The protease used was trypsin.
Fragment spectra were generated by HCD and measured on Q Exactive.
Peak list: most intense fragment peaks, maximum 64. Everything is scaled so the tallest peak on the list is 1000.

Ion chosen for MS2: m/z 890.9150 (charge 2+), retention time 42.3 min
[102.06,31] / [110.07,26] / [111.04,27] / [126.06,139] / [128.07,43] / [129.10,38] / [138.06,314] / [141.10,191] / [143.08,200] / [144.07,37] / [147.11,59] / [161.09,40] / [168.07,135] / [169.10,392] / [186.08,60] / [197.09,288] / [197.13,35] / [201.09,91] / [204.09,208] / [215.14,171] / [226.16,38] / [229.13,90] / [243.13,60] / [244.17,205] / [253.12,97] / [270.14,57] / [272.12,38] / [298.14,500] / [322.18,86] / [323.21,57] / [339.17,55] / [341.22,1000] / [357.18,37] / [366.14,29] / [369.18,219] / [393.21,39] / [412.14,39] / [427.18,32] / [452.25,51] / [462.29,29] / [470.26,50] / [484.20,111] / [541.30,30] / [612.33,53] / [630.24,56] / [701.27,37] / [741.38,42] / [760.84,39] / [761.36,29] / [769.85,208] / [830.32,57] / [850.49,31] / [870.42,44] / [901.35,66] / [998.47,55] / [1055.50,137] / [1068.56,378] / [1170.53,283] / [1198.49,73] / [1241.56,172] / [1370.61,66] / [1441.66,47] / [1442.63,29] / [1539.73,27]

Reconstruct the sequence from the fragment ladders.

Converting the precursor at m/z 890.9150 (2+) to neutral mass gives 1779.815 Da.

y-ion ladder, read starting at the C-terminus, from H2O plus a proton (19.018):
y1 147.11: +128.09 = K
y2 244.17: +97.06 = P
y3 341.22: +97.05 = P
y4 470.26: +129.04 = E
y5 541.30: +71.04 = A
y6 612.33: +71.03 = A
y7 741.38: +129.05 = E
y8 870.42: +129.04 = E
y? 998.47: +128.05 = a mass that would fit Q, or A + G
y? 1055.50: +57.03 = G
y? 1170.53: +115.03 = possibly D
y? 1241.56: +71.03 = A
y? 1370.61: +129.05 = E
y? 1441.66: +71.05 = A
Delta (MH+ - last y): 339.16 = a gap (residues unknown)

These steps get as far as [339.16]AEA[115.03]G[128.05]EEAAEPPK, leaving the gaps open.

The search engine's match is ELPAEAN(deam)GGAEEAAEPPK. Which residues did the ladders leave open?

- ELP: calculated 339.179, observed 339.16
- N(deam): calculated 115.027, observed 115.03
- GA: calculated 128.059, observed 128.05
Peptide mass: 1779.816 Da (calculated).

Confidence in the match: near certain, 99%
Assigned peaks: 102.06 (a1+), 129.10 (y1-H2O+), 147.11 (y1+), 215.14 (a2+), 226.16 (y2-H2O+), 243.13 (b2+), 244.17 (y2+), 272.12 (AEA internal), 298.14 (PAE internal), 322.18 (b3-H2O+), 323.21 (y3-H2O+), 341.22 (y3+), 369.18 (PAEA internal), 393.21 (b4-H2O+), 452.25 (y4-H2O+), 470.26 (y4+), 484.20 (PAEAN(deam) internal), 541.30 (y5+), 612.33 (y6+), 741.38 (y7+), 760.84 (y16-H2O++), 769.85 (y16++), 870.42 (y8+), 998.47 (y10+), 1055.50 (y11+), 1170.53 (y12+), 1241.56 (y13+), 1370.61 (y14+), 1441.66 (y15+)